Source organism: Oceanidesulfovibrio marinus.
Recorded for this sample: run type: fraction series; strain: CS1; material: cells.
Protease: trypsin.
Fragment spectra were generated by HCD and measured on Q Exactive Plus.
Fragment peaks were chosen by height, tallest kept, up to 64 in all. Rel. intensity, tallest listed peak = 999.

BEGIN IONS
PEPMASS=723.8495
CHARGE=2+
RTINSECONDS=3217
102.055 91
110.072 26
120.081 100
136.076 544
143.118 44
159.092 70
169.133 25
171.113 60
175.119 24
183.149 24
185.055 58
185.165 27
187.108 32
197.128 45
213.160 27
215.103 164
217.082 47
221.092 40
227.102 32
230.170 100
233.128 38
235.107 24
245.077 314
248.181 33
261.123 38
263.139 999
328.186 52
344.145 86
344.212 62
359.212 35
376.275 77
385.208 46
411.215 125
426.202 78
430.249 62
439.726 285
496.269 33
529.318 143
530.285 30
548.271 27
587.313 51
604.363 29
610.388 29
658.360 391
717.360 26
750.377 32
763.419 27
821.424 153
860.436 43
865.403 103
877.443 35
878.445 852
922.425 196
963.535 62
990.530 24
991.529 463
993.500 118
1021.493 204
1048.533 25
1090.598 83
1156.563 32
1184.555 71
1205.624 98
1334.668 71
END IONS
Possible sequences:
1) (tmt)-NWGYDGVYPF: 99%
Error: +1.8 ppm
Intensity explained: 37%
Backbone bonds with an ion: 7 of 9
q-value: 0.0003
Taxon: Oceanidesulfovibrio marinus
Cleavage: one end was not made by the enzyme
Residues the ladder does not order: W2-G3, P9-F10
Fragment assignments: y2 at 263.139; y3 at 426.202; b1 at 344.212; b3 at 587.313; b4 at 750.377; b5 at 865.403; b6 at 922.425; b7 at 1021.493; b8 at 1184.555; a7 at 993.500; a8 at 1156.563; immonium F at 120.081; immonium Y at 136.076; immonium W at 159.092; whole tag at 230.170